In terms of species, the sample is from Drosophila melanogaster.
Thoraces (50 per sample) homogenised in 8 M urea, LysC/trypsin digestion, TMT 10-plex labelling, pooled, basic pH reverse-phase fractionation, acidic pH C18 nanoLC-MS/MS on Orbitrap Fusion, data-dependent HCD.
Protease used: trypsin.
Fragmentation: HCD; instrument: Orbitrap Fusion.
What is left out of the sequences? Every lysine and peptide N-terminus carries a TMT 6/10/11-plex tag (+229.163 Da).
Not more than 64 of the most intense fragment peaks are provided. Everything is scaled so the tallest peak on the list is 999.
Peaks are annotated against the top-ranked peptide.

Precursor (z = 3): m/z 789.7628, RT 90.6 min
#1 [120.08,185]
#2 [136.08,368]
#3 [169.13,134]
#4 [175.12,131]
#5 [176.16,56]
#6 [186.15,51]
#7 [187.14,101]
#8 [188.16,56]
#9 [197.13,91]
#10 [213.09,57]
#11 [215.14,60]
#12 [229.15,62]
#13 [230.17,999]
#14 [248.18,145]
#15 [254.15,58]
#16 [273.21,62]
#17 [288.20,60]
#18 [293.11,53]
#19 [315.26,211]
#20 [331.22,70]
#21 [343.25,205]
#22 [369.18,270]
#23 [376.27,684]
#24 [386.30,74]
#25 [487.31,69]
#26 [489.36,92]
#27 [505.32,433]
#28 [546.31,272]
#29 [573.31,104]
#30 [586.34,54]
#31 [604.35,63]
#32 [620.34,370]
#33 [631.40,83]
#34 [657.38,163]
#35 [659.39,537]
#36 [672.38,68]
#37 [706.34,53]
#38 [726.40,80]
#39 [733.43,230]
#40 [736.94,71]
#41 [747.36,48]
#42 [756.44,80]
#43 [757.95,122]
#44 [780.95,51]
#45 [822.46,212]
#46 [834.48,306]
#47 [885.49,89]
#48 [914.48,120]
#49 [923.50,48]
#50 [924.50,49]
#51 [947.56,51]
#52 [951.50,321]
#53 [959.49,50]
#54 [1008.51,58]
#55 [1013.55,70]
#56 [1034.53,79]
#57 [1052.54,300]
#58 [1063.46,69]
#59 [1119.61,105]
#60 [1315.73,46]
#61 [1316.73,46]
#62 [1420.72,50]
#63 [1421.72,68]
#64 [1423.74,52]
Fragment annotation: whole tag at 230.17; y1 at 376.27; b4 at 659.39; y2 at 505.32; y3 at 620.34; imm(Y) at 136.08; b6 at 951.50; y5 at 834.48; b7 at 1052.54; b3 at 546.31; int(PVGD) at 369.18; y4 at 733.43; b5 at 822.46; int(PV-CO) at 169.13; y8 at 1119.61; int(IT-CO) at 187.14; int(PV) at 197.13; a4 at 631.40; b7-H2O at 1034.53; b1 at 331.22; y2-H2O at 487.31; b11 isotope at 1421.72; int(IT) at 215.14; int(PVG) at 254.15; int(YE) at 293.11; y6 at 947.56; b11 at 1420.72; a6 isotope at 924.50; a6 at 923.50; y10 isotope at 1316.73; y10 at 1315.73
Matches:
1. TSQLYETPVGDITIDEK, 99%
Formula: C99[13C]8H173N21[15N]2O36 | Calculated mass: 2366.2623 Da | Intensity explained: 69% | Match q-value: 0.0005 | Protein match: Stretchin-Mlck, isoform U (Strn-Mlck, A0A0B4KG35) | Organism: Drosophila melanogaster | Neutral mass: 2366.267 Da | Order not fixed by the main ion series: S2-Q3, P8-V9, G10-D11
Apparently also in the isolation window: LDDVQGGVFFSNDEDLTNR/3 at m/z 790.72, with y1 at 175.12; b3 at 573.31; b4 at 672.38; y6 at 747.36; b7 at 914.48; b8 at 1013.55; y9 at 1063.46